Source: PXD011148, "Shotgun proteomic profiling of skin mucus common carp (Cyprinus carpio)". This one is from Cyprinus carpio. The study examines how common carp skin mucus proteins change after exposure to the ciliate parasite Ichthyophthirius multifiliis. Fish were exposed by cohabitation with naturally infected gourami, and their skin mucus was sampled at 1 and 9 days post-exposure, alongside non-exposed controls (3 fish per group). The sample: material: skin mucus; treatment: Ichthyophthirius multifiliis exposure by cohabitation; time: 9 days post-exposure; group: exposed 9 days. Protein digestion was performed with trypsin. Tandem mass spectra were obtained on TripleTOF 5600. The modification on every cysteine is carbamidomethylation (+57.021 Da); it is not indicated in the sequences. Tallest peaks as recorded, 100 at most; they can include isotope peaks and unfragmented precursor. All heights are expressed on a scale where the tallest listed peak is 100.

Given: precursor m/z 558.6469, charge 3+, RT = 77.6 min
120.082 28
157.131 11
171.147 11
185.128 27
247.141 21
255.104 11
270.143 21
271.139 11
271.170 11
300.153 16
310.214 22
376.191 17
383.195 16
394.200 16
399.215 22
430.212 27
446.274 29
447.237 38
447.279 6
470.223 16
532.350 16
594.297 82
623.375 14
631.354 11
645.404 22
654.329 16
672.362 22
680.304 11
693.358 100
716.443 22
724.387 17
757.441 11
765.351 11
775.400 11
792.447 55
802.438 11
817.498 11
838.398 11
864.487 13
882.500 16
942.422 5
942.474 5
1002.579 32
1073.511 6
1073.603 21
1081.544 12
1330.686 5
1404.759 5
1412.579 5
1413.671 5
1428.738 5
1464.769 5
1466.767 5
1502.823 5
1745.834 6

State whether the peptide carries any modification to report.
No.

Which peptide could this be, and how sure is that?
#1 ALESSIAPIVVFASNR	very strong

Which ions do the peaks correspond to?
  693.358 y6
  594.297 y5
  792.447 y7
  447.237 y4
  1002.579 y9
  120.082 imm. F
  185.128 b2
  430.212 y4-NH3
  310.214 internal-PIV
  672.362 b7
  1073.603 y10
  376.191 y3
  383.195 b4-H2O
  470.223 b5-H2O
  882.500 b9
  864.487 b9-H2O
  157.131 a2
  775.400 y7-NH3

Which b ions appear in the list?
b2, b7 and b9.

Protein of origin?
RuvB-like helicase (LOC109074439, A0A8C2K7F1), residues 318 to 333; the same sequence is also encoded elsewhere (other genes: 1).

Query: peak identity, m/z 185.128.
You are looking at b2 at m/z 185.128, which corresponds to the first 2 residues (AL), charge 1+.

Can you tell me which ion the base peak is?
Ion y6 is the peak at m/z 693.358: the last 6 residues (VFASNR), charge 1+.